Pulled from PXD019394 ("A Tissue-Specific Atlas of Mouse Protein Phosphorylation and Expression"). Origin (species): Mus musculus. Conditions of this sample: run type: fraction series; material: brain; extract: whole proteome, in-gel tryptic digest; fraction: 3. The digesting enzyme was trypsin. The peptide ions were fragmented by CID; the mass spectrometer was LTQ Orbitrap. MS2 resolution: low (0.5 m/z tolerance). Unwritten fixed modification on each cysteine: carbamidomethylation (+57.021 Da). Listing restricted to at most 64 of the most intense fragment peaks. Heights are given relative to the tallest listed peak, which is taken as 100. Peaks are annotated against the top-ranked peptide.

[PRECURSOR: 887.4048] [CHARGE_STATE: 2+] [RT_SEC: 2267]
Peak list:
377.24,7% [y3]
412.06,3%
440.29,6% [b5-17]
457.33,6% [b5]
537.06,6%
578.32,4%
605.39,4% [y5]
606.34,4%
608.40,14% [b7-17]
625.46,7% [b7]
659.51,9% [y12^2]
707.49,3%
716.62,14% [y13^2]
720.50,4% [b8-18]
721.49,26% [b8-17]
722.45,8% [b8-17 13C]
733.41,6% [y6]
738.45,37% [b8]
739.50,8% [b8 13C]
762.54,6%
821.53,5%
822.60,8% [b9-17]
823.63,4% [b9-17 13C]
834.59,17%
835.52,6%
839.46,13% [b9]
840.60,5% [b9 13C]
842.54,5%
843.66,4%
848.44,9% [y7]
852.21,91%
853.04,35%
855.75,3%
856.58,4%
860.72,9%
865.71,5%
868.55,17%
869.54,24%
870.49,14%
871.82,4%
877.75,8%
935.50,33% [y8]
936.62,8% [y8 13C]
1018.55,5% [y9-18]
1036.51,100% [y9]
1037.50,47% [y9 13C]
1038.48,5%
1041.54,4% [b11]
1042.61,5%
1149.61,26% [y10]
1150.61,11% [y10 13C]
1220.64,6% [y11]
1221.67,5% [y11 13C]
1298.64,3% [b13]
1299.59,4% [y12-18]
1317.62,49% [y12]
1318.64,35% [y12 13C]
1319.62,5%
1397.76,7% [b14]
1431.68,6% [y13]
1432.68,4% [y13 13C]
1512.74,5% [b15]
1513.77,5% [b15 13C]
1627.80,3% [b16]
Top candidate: GGIDNPAITSDQEVDDK (90%)
Calculated monoisotopic mass: 1772.8065 Da; Precursor error: -6.4 ppm; Matched intensity: 66%; Bond coverage: 13 of 16; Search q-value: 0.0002; Organism: Mus musculus; Observed mass: 1772.795 Da; Order not fixed by the main ion series: G1-D4